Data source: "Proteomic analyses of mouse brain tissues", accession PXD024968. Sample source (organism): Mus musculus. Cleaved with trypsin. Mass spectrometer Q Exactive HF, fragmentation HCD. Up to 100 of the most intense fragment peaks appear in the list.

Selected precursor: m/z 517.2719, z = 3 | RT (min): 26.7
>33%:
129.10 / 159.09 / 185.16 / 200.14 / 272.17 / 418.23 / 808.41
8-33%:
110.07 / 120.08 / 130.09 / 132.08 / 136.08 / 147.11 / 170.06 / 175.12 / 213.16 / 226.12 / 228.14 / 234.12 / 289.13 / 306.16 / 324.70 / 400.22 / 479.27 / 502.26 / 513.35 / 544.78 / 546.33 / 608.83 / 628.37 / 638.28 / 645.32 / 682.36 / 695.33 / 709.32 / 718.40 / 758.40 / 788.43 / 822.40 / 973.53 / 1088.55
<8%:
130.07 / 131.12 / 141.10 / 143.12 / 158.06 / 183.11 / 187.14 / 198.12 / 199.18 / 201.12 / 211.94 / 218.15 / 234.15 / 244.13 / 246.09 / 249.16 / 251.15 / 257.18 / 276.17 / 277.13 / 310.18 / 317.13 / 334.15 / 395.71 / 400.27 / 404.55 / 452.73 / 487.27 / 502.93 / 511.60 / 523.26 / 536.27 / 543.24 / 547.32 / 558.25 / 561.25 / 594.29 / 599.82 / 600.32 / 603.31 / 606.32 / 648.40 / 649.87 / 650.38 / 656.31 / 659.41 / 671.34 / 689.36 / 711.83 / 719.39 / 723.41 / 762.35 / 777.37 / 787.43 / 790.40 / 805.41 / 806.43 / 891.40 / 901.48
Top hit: WFKN(+0.98)GQEIKPSSK [99%]
Mods: deamidation on N4
Elemental formula: C71H108N18O21
Calculated monoisotopic mass: 1548.7936 Da
Error: +0.1 ppm
Share of listed intensity explained: 35%
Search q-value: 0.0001
Protein: Myosin-binding protein C, fast-type (Mybpc2, Q5XKE0)
Protein positions: 284-296
Labelled peaks:
  120.08 imm. F
  129.10 y1-H2O
  130.09 y1-NH3
  147.11 y1
  159.09 imm. W
  234.15 y2
  306.16 a2
  334.15 b2
  400.22 y4-H2O
  418.23 y4
  487.27 y9++
  511.60 precursor-NH3+++
  536.27 y10-NH3++
  544.78 y10++
  546.33 y5
  599.82 y11-H2O++
  600.32 y11-NH3++
  608.83 y11++
  659.41 y6
  682.36 y12++
  762.35 b6
  891.40 b7
  973.53 y9
  1088.55 y10